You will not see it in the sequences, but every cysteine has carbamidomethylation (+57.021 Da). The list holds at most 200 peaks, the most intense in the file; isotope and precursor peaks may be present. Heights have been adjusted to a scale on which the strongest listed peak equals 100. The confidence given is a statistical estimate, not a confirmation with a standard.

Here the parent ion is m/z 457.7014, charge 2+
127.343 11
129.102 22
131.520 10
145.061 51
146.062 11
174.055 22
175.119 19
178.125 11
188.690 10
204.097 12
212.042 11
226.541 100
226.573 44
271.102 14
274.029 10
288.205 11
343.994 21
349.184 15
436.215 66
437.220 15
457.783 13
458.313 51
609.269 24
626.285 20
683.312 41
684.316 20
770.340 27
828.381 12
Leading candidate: SGSGW(+3.99)SSSR 90%
Modified residues: oxidation to kynurenine on W5 | Elemental formula: C35H55N13O16 | Theoretical neutral mass: 913.3890 Da | Precursor mass error: -0.8 ppm | Share of listed intensity explained: 47% | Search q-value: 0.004 | From protein: Hornerin (HRNR, Q86YZ3) | Taxon: Homo sapiens | Measured neutral mass: 913.388 Da
Peaks accounted for:
145.061  b2
175.119  y1
204.097  a3
271.102  b4-H2O
349.184  y3
436.215  y4
437.220  y4 isotope
609.269  y5-NH3
626.285  y5
683.312  y6
684.316  y6 isotope
770.340  y7

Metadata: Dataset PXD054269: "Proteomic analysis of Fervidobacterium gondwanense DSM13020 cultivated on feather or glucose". Sample species: Fervidobacterium gondwanense DSM 13020. Peptides were generated by digestion with trypsin. Note that the instrument was Orbitrap Exploris 480.